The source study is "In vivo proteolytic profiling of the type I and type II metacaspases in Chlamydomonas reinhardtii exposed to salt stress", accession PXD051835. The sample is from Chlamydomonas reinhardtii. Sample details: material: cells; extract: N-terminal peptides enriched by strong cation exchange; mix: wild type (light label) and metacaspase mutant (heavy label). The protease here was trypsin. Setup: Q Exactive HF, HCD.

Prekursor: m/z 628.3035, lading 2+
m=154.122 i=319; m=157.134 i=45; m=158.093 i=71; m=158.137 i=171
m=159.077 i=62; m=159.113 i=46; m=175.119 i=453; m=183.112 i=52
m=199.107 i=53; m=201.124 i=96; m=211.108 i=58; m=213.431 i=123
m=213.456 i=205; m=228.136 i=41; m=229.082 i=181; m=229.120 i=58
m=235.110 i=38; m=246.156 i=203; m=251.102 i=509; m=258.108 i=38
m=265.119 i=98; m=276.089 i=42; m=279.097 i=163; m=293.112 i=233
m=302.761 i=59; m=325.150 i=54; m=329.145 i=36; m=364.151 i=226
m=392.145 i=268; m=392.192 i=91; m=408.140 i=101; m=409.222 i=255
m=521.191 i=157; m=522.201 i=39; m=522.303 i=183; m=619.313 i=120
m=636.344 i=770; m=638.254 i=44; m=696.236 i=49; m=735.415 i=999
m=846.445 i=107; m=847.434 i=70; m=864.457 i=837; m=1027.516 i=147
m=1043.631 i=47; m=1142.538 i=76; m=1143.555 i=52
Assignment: [+42.0106]-ADYEVNLYAR
Conf.: 0.99
PTMs: acetylation on the N-terminus | Molecular formula: C56H82N14O19 | Monoisotopic mass: 1254.5881 Da | Precursor mass error: +3.5 ppm | Share of listed intensity explained: 81% | Backbone bonds with an ion: 9 of 9 | Protein: CobW C-terminal domain-containing protein (CHLRE_03g175700v5, A0A2K3DXD6) | Location: 2-11 | Precursor neutral mass: 1254.592 Da | Residues whose order the peaks leave open: none
Matched peaks:
  158.093 y1-NH3
  175.119 y1
  201.124 internal-EV-CO
  211.108 internal-EV-H2O
  228.136 internal-NL
  229.082 b2
  229.120 internal-EV
  235.110 internal-YA
  246.156 y2
  251.102 internal-DY-CO
  265.119 internal-YE-CO
  279.097 internal-DY
  293.112 internal-YE
  364.151 a3
  392.145 b3
  392.192 y3-NH3
  408.140 internal-DYE
  409.222 y3
  521.191 b4
  522.303 y4
  619.313 y5-NH3
  636.344 y5
  735.415 y6
  846.445 y7-H2O
  847.434 y7-NH3
  864.457 y7
  1027.516 y8
  1142.538 y9